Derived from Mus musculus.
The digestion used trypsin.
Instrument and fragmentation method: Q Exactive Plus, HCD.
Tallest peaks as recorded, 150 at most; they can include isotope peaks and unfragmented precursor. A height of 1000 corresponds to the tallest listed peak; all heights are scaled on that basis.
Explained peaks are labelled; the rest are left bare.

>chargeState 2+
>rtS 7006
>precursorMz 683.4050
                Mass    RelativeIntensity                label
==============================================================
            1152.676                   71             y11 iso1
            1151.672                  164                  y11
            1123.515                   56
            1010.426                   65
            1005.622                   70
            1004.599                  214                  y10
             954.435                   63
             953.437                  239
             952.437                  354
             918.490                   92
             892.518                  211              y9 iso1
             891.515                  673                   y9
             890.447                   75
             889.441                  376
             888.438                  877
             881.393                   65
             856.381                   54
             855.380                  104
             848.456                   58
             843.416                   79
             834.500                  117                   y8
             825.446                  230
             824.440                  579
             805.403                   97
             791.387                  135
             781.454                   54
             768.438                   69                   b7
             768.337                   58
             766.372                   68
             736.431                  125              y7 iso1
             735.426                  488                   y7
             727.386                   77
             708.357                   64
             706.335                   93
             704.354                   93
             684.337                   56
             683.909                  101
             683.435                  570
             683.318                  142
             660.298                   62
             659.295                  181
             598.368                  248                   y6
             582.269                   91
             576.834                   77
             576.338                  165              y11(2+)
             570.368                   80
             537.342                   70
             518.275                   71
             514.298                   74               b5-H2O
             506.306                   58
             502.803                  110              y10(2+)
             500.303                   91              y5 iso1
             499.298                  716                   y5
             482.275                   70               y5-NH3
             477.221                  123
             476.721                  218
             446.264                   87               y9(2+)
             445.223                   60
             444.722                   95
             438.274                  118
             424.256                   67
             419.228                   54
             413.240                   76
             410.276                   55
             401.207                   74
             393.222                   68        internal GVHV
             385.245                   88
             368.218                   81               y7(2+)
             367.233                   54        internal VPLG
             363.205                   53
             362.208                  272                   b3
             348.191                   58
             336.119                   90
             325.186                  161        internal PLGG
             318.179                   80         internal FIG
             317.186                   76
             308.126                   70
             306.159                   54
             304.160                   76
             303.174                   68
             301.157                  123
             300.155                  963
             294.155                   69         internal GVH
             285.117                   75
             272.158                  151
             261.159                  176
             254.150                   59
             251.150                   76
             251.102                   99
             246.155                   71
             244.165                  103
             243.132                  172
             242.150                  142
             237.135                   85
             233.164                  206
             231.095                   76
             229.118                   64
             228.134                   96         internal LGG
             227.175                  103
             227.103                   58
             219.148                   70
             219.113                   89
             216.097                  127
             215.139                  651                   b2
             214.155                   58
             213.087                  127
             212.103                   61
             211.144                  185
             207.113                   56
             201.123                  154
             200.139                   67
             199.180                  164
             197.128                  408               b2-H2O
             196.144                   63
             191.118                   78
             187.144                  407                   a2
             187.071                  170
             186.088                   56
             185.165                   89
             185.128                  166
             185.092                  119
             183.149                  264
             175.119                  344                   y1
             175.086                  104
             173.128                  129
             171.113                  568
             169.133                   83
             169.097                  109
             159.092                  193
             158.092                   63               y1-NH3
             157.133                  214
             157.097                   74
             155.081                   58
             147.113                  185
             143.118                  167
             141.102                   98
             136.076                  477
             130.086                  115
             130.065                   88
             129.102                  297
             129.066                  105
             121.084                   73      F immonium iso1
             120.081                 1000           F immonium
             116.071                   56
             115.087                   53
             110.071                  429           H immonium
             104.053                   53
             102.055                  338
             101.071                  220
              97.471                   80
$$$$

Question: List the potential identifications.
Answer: TLFIGVHVPLGGR
Confidence: confident

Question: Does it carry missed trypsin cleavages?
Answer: No site was missed.